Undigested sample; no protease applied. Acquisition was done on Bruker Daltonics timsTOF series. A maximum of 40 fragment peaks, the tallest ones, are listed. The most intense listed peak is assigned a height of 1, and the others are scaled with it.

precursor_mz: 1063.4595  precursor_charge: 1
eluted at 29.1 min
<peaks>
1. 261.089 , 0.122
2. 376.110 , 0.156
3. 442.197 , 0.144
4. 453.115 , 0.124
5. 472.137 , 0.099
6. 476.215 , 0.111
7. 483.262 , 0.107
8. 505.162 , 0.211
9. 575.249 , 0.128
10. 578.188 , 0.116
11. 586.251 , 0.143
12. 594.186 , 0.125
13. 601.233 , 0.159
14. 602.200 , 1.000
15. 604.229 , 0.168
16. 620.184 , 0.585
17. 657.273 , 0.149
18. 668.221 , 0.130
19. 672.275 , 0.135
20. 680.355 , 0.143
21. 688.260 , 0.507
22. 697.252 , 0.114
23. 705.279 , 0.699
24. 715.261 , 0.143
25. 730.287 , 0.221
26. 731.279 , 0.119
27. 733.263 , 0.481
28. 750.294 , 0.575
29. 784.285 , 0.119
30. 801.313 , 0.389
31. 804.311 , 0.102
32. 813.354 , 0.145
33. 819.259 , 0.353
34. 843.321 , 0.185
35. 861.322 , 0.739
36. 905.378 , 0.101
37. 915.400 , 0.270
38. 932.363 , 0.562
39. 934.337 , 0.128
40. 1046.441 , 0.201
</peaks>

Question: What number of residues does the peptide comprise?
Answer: Its length is 9 residues.

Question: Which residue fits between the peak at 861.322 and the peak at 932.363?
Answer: Gap: 71.041 | Match: alanine (A) | Residue mass: 71.037

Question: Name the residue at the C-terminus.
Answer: The residue is leucine or isoleucine (L/I).

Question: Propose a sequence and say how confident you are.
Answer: MEDEDLQAL
Estimated confidence: firm

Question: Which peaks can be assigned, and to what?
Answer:
mz,ion
261.089,b2
376.110,b3
505.162,b4
620.184,b5
733.263,b6
861.322,b7
932.363,b8
915.400,y8-NH3
715.261,b6-H2O
843.321,b7-H2O
705.279,a6
1046.441,p-NH3